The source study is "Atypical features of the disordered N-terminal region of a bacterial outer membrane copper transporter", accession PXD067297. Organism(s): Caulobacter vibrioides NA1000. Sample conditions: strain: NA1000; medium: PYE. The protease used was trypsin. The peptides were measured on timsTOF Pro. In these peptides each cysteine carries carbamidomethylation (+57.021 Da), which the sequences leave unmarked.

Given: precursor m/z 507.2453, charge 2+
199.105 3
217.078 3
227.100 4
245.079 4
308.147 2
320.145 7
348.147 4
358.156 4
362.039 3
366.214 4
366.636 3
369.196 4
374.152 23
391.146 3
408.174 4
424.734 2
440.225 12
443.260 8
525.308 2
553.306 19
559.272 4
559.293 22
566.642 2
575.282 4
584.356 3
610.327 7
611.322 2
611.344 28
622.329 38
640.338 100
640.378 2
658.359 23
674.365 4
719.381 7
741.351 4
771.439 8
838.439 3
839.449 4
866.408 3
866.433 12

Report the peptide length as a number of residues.
A total of 9 residues.

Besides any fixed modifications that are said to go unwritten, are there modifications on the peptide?
Modifications to report: none.

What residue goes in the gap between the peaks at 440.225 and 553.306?
The residue mass of leucine or isoleucine (L/I) is 113.084, which matches the gap of 113.081.

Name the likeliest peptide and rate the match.
ARPDLSPEE
Assignment confidence: 98%

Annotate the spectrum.
199.11: internal PE-CO, 227.10: internal PE, 369.20: b7++, 374.15: y3, 440.23: b4, 525.31: a5, 553.31: b5, 622.33: b6-H2O, 640.34: b6, 719.38: b7-H2O, 838.44: a8, 866.43: b8

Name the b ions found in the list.
b4, b5, b6, b7 and b8.

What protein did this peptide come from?
TetR-family transcriptional regulator (CCNA_02161, A0A0H3C9Q1), residues 161 to 169.

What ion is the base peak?
The peak at m/z 640.338 is b6: the first 6 residues (ARPDLS), charge 1+.